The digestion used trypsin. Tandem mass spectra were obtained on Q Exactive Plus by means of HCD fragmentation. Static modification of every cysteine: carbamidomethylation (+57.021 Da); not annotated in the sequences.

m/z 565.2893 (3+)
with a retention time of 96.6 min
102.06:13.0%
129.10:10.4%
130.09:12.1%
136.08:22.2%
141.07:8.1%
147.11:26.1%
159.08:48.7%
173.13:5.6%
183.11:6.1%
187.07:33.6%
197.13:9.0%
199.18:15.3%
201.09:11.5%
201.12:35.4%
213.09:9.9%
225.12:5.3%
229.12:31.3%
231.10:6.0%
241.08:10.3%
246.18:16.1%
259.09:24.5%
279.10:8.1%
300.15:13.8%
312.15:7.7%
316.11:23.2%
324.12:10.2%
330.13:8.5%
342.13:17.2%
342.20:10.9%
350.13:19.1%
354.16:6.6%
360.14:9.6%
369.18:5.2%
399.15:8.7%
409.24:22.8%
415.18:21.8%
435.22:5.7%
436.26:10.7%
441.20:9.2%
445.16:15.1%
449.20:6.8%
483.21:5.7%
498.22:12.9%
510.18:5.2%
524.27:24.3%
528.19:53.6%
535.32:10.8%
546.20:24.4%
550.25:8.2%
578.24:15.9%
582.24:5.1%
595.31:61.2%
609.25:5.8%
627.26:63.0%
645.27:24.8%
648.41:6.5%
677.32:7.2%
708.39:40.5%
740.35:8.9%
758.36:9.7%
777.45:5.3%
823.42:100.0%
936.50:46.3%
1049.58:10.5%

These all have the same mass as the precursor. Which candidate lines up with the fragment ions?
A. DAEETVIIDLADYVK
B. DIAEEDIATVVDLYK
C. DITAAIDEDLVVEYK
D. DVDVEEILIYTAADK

Which one? A, DAEETVIIDLADYVK. Matched ions (b and y): 15 for A, 3 for B, 2 for C and 2 for D.

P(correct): 99%
Fragment matches:
* 823.42 = y7+
* 627.26 = b6-H2O+
* 595.31 = y5+
* 528.19 = b5-H2O+
* 159.08 = a2+
* 936.50 = y8+
* 708.39 = y6+
* 201.12 = int TV
* 187.07 = b2+
* 229.12 = int ID
* 147.11 = y1+
* 645.27 = b6+
* 259.09 = int EE
* 546.20 = b5+
* 524.27 = y4+
* 316.11 = b3+
* 409.24 = y3+
* 136.08 = Imm-Y
* 415.18 = int DLAD
* 350.13 = int ADY
* 342.13 = int EET-H2O
* 246.18 = y2+
* 445.16 = b4+
* 300.15 = int DLA
* 102.06 = Imm-E
* 130.09 = y1-NH3+
* 201.09 = int AE
* 342.20 = int IID
* 1049.58 = y9+
* 129.10 = y1-H2O+
* 241.08 = int EE-H2O
* 213.09 = int ET-H2O
* 758.36 = b7+
* 360.14 = int EET
* 740.35 = b7-H2O+
* 330.13 = int AEE
* 279.10 = int DY
* 449.20 = int ADYV
* 183.11 = int TV-H2O
* 231.10 = int ET
* 173.13 = int TV-CO